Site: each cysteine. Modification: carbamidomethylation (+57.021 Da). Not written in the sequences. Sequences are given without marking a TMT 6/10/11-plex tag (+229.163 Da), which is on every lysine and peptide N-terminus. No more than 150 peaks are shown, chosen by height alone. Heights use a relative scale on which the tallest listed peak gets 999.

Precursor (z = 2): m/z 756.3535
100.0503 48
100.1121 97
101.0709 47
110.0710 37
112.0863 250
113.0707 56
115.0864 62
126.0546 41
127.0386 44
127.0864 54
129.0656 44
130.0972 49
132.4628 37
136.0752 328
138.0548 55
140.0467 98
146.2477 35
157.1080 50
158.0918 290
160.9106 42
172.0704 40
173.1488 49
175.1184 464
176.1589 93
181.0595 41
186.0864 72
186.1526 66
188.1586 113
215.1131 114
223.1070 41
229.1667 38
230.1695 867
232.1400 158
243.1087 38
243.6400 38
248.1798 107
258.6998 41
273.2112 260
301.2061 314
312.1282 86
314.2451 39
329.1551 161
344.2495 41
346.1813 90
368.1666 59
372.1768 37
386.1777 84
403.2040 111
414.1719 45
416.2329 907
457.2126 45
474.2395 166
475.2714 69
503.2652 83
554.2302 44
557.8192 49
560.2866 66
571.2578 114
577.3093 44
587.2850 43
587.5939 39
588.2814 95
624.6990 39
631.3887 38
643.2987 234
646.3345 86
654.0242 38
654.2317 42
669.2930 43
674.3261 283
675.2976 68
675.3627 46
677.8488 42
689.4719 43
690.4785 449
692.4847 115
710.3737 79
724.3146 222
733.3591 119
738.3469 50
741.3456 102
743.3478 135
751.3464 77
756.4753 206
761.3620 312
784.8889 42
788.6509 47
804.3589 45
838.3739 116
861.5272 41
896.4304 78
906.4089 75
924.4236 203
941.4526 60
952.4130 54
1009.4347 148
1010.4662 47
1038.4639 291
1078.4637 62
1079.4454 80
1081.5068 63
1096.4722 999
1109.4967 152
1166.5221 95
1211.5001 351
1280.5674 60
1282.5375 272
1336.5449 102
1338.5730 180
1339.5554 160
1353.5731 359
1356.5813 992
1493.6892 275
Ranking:
#1 ADSGNSYNAGNGR (very strong, 99%)
Mods: only the fixed ones | Molecular formula: C57[13C]4H95N20[15N]O24 | Calculated monoisotopic mass: 1510.6963 Da | Precursor error: -2.6 ppm | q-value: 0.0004 | From protein: RING-type E3 ubiquitin transferase (NEMVEDRAFT_v1g223057, A7T6L6) | Residues: 445-457 | Neutral mass: 1510.692 Da
Fragment ions:
* 1096.47 = y(11)
* 416.23 = b(2)
* 230.17 = whole tag
* 175.12 = y(1)
* 1211.50 = y(12)
* 136.08 = imm. Y
* 301.21 = b(1)
* 761.36 = b(6)
* 1038.46 = b(8)
* 158.09 = y(1)-NH3
* 674.33 = b(5)
* 273.21 = a(1)
* 112.09 = imm. R-NH3
* 924.42 = b(7)
* 474.24 = y(5)
* 329.16 = y(3)-NH3
* 232.14 = y(2)
* 1109.50 = b(9)
* 1009.43 = y(10)
* 743.35 = b(6)-H2O
* 838.37 = y(8)
* 571.26 = y(6)-NH3
* 215.11 = y(2)-NH3
* 403.20 = y(4)
* 588.28 = y(6)
* 1166.52 = b(10)
* 346.18 = y(3)
* 646.33 = a(5)
* 386.18 = y(4)-NH3
* 503.27 = b(3)
* 1079.45 = y(11)-NH3
* 896.43 = a(7)
* 751.35 = y(7)
* 906.41 = b(7)-H2O
* 186.09 = NA internal
* 475.27 = a(3)
* 560.29 = b(4)
* 1081.51 = a(9)
* 1078.46 = y(11)-H2O
* 1280.57 = b(11)
* 952.41 = y(9)
* 157.11 = y(1)-H2O
* 1010.47 = a(8)
* 101.07 = AG-CO internal
* 457.21 = y(5)-NH3
* 129.07 = AG internal
* 172.07 = GN internal
* 243.11 = NAG internal

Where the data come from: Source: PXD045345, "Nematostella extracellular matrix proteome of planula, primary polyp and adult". The sample was taken from Nematostella vectensis. Conditions of this sample: material: decellularized mesoglea (extracellular matrix). Digestion was done with trypsin. The instrument was Q Exactive.